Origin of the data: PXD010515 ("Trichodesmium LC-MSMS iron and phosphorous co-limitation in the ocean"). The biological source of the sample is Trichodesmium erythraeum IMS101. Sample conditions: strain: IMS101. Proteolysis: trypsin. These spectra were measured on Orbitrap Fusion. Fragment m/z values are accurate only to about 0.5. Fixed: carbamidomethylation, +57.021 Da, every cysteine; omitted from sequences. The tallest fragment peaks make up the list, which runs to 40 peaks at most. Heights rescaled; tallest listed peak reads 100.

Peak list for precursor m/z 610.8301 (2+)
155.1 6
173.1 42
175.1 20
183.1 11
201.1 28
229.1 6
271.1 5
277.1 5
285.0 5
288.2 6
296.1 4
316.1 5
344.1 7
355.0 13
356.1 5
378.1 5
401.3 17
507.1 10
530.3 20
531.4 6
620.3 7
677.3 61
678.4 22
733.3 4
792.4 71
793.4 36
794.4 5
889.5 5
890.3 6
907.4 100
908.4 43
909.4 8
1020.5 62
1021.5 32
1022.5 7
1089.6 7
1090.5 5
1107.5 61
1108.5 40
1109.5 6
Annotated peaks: 907.4 [y7+]; 792.4 [y6+]; 1020.5 [y8+]; 677.3 [y5+]; 1107.5 [y9+]; 908.4 [y7+ iso1]; 173.1 [a2+]; 1108.5 [y9+ iso1]; 793.4 [y6+ iso1]; 1021.5 [y8+ iso1]; 201.1 [b2+]; 678.4 [y5+ iso1]; 530.3 [y4+]; 175.1 [y1+]; 401.3 [y3+]; 183.1 [b2-H2O+]; 1089.6 [y9-H2O+]; 288.2 [y2+]; 531.4 [y4+ iso1]; 890.3 [y7-NH3+]; 271.1 [y2-NH3+]; 889.5 [y7-H2O+]; 296.1 [b3-H2O+]
Match: LSLDDFEIIR
ID confidence: 99%
PTMs: none | Theoretical neutral mass: 1219.6449 Da | Precursor mass error: +0.6 ppm | Explained intensity: 87% | Cleavages seen: 9 of 9 | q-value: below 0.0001 | From protein: Dihydroxy-acid dehydratase (ilvD, Q11AD1) | Location: 289-298 | Measured neutral mass: 1219.646 Da | Order not fixed by the main ion series: none